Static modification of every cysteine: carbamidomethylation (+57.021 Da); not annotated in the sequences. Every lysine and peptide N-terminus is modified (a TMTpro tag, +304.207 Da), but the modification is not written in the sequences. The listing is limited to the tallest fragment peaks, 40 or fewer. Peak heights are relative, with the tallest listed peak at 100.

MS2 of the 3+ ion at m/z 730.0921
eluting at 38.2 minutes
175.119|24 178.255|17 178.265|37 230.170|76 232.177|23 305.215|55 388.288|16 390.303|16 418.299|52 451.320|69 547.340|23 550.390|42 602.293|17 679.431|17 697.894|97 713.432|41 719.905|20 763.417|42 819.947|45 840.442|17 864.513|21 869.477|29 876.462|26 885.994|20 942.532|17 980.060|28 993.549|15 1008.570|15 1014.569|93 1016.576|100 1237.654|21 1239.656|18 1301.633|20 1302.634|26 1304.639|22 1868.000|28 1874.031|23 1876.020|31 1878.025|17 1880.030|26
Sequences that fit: {"IETDKENAEVK": "99%"}
Modified residues: only the fixed ones; Elemental formula: C77[13C]21H165N17[15N]6O31; Monoisotopic mass: 2187.2568 Da; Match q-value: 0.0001; From protein: Kinectin (Ktn1, Q61595); Order not shown by the fragments: T3-D4
Annotation:
y1 451.320
y2 550.390
y3 679.431
y5 864.513
y6 993.549
y7²⁺ 713.432
y10²⁺ 885.994
b1 418.299
b2 547.340
b4 763.417
b7²⁺ 719.905
b9²⁺ 819.947
b10²⁺ 869.477
a1 390.303
intact tag 305.215

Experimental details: Derived from Mus musculus. Conditions of this sample: material: heart. For digestion, trypsin was used. Peptides were fragmented with HCD and the spectra were recorded on Orbitrap Fusion Lumos.